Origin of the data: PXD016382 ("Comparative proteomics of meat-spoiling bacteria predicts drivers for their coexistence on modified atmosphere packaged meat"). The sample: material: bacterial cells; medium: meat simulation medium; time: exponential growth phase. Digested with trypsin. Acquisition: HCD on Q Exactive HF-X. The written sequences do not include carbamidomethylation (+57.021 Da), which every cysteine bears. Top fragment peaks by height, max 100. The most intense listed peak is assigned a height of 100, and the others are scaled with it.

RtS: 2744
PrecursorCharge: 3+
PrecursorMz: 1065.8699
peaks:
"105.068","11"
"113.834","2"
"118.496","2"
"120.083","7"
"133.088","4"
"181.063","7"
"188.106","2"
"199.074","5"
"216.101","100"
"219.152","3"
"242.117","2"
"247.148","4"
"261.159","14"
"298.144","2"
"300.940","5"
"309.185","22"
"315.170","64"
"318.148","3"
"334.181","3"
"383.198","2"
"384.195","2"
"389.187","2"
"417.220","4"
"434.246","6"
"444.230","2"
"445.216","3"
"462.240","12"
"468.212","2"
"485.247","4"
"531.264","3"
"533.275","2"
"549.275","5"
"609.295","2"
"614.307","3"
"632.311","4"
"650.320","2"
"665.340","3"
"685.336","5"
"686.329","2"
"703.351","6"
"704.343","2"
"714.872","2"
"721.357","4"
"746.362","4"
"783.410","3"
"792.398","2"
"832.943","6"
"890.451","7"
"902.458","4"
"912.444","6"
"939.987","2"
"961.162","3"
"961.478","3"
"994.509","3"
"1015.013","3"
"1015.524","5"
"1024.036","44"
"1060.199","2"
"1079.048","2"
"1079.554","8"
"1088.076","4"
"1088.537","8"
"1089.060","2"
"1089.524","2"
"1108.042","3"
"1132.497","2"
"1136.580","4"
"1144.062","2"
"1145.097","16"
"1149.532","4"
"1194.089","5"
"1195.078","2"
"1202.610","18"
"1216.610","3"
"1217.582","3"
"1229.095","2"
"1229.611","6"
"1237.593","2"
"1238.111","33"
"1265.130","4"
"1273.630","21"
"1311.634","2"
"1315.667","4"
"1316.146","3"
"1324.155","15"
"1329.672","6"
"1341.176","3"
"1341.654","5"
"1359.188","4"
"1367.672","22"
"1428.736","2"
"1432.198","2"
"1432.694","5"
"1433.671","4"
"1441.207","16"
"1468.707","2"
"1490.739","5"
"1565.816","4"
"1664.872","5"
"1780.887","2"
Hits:
  SQVFSTAADNQPAVDVHVLQGERPMAADNK - 99%
Theoretical neutral mass: 3194.5415 Da
Precursor mass error: +14.5 ppm
Intensity explained: 80%
Backbone bonds with an ion: 20 of 29
Order taken from the database: S1-Q2, P12-A13, L19-Q20, G21-E22, P24-D28, N29-K30
Fragment ions: 120.083 is imm F | 188.106 is a2 | 199.074 is b2-NH3 | 216.101 is b2 | 219.152 is internal-VF-CO | 247.148 is internal-VF | 261.159 is y2 | 298.144 is b3-NH3 | 315.170 is b3 | 334.181 is internal-VFS | 383.198 is internal-PAVD | 434.246 is a4 | 444.230 is b4-H2O | 445.216 is b4-NH3 | 462.240 is b4 | 531.264 is b5-H2O | 549.275 is b5 | 632.311 is b6-H2O | 650.320 is b6 | 665.340 is y12²⁺ | 703.351 is b7-H2O | 704.343 is b7-NH3 | 714.872 is y13²⁺ | 721.357 is b7 | 746.362 is y7 | 783.410 is y14²⁺ | 792.398 is b8 | 832.943 is y15²⁺ | 890.451 is y16²⁺ | 902.458 is y8 | 939.987 is y17²⁺ | 1015.013 is y19-H2O²⁺ | 1015.524 is y19-NH3²⁺ | 1024.036 is y19²⁺ | 1060.199 is prec-NH3³⁺ | 1079.048 is y20-H2O²⁺ | 1079.554 is y20-NH3²⁺ | 1088.076 is y20²⁺ | 1088.537 is y10 | 1132.497 is b11-NH3 | 1136.580 is y21-NH3²⁺ | 1145.097 is y21²⁺ | 1149.532 is b11 | 1194.089 is y22-NH3²⁺ | 1202.610 is y22²⁺ | 1216.610 is b23-H2O²⁺ | 1229.095 is y23-H2O²⁺ | 1229.611 is y23-NH3²⁺ | 1238.111 is y23²⁺ | 1265.130 is b24-H2O²⁺ | 1273.630 is y24²⁺ | 1315.667 is y25-NH3²⁺ | 1324.155 is y25²⁺ | 1329.672 is y12 | 1359.188 is y26-NH3²⁺ | 1367.672 is y26²⁺ | 1428.736 is y13 | 1432.198 is y27-H2O²⁺ | 1432.694 is y27-NH3²⁺ | 1441.207 is y27²⁺ | 1490.739 is y28²⁺ | 1565.816 is y14 | 1664.872 is y15